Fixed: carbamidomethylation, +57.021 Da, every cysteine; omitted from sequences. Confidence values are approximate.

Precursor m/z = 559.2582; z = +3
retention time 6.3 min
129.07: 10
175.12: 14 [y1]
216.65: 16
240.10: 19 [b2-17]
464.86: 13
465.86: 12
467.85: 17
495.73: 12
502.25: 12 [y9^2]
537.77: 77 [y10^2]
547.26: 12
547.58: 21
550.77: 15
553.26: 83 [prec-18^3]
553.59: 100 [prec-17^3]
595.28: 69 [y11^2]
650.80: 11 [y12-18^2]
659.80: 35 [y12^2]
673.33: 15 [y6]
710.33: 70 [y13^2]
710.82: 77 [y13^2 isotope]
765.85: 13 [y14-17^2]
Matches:
#1 QQTEDASRSPENSAR	0.99
Chemical formula: C64H106N24O29 | Intensity explained: 82% | Cleavages seen: 7 of 14

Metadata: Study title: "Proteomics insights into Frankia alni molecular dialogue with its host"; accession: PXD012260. Sample organism: Frankia alni ACN14a. The sample: strain: ACN14a. The sample was digested using trypsin. Instrument = Q Exactive.